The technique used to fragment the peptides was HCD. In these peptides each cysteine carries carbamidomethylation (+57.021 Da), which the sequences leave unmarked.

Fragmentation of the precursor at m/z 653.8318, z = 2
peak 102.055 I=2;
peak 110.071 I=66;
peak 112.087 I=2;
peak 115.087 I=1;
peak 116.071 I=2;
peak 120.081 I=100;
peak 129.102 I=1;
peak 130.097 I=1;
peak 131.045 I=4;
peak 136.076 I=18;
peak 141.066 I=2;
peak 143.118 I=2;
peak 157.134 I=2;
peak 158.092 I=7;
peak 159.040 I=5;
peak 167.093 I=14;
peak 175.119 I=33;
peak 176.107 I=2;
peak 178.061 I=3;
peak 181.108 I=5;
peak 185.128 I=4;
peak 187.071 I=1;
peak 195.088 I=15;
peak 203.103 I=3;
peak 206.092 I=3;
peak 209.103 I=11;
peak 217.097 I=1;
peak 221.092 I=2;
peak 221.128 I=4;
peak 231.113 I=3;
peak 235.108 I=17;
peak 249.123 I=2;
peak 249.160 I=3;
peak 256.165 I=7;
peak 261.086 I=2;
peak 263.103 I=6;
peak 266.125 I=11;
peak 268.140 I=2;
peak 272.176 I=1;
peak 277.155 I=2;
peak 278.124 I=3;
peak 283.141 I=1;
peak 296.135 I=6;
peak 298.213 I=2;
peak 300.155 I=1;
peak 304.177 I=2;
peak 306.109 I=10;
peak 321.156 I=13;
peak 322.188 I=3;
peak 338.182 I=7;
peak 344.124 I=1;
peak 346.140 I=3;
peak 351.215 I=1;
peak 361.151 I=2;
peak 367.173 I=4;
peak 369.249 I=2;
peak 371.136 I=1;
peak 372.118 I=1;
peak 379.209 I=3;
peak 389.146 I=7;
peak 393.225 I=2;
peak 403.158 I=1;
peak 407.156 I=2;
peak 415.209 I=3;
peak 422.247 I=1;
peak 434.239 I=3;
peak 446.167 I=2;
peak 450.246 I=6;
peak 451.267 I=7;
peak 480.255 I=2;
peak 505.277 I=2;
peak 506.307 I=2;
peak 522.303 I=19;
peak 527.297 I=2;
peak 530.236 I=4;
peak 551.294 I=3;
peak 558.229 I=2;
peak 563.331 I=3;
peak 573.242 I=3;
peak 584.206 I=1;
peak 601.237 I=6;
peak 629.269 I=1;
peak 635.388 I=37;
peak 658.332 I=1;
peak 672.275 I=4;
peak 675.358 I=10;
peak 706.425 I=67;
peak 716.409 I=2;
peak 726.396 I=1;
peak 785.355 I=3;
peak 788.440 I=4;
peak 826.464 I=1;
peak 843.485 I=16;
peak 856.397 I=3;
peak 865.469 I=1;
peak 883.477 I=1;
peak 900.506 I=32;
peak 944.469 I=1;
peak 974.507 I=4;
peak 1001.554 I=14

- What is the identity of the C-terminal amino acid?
  R, arginine.

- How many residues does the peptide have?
  A total of 11 residues.

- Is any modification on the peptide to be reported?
  Yes, carbamylation on the N-terminus.

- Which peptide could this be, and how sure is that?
  - [Carbamyl]-DFTGHALALYR (firm, 99%)

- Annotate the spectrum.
  110.071 -> immonium H, 112.087 -> immonium R-NH3, 120.081 -> immonium F, 131.045 -> a1, 136.076 -> immonium Y, 157.134 -> internal-AL-CO, 158.092 -> y1-NH3, 159.040 -> b1, 167.093 -> internal-GH-CO, 175.119 -> y1, 181.108 -> internal-HA-CO, 185.128 -> internal-AL, 195.088 -> internal-GH, 209.103 -> internal-HA, 221.128 -> internal-FT-CO, 231.113 -> internal-FT-H2O, 249.123 -> internal-FT, 249.160 -> internal-LY-CO, 256.165 -> internal-ALA, 266.125 -> internal-GHA, 277.155 -> internal-LY, 278.124 -> internal-TGH-H2O, 296.135 -> internal-TGH, 298.213 -> internal-LAL, 306.109 -> b2, 321.156 -> y2-NH3, 322.188 -> internal-HAL, 338.182 -> y2, 367.173 -> internal-TGHA, 369.249 -> internal-ALAL, 379.209 -> internal-GHAL, 389.146 -> b3-H2O, 393.225 -> internal-HALA, 407.156 -> b3, 422.247 -> y7^2, 434.239 -> y3-NH3, 446.167 -> b4-H2O, 451.267 -> y3, 505.277 -> y4-NH3, 522.303 -> y4, 573.242 -> a5, 601.237 -> b5, 635.388 -> y5, 672.275 -> b6, 706.425 -> y6, 785.355 -> b7, 826.464 -> y7-NH3, 843.485 -> y7, 856.397 -> b8, 883.477 -> y8-NH3, 900.506 -> y8, 1001.554 -> y9

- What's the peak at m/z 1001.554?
  Peak at m/z 1001.554, assigned y9: the last 9 residues (TGHALALYR), charge 1+.